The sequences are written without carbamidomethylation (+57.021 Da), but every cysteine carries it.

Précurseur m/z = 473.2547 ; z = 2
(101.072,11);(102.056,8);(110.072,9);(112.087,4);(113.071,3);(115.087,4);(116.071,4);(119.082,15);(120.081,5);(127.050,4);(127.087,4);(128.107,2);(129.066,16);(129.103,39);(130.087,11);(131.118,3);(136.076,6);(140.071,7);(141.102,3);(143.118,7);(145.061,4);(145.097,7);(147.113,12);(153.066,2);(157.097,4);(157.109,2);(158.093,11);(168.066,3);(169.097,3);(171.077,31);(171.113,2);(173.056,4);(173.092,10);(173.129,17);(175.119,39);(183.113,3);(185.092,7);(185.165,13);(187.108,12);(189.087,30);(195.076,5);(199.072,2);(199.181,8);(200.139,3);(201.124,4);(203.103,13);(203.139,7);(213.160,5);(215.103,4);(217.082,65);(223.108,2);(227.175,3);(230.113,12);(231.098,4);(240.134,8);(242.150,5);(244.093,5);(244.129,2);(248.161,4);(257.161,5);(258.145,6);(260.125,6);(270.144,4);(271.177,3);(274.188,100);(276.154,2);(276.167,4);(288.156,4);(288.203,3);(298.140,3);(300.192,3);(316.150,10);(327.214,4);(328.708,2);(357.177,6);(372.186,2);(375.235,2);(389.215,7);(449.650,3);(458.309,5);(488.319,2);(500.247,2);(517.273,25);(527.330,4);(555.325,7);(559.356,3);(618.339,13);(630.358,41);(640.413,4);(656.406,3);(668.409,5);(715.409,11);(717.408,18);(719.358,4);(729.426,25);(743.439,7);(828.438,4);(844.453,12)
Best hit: TDVLQDVR
ID confidence: 99%
Modifications: none
Precursor mass error: +2.3 ppm
Explained intensity: 49%
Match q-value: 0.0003
Organism: Equus caballus
Stretches of unproven order: none
Fragment matches: {"101.07": "imm Q", "112.09": "imm R-NH3", "157.11": "y1-H2O", "158.09": "y1-NH3", "175.12": "y1", "185.17": "int. VL-CO", "187.11": "int. DV-CO", "189.09": "a2", "199.07": "b2-H2O", "213.16": "int. VL", "215.10": "int. DV", "217.08": "b2", "242.15": "int. LQ", "244.09": "int. QD", "257.16": "y2-NH3", "274.19": "y2", "288.16": "a3", "298.14": "b3-H2O", "316.15": "b3", "357.18": "int. LQD", "372.19": "y3-NH3", "389.22": "y3", "500.25": "y4-NH3", "517.27": "y4", "630.36": "y5", "729.43": "y6", "844.45": "y7"}

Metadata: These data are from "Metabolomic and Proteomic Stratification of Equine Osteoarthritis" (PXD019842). The sample comes from Equus caballus. The sample: material: synovial fluid; extract: ProteoMiner depleted. Digestion of the proteins employed trypsin. These spectra were measured on Q Exactive.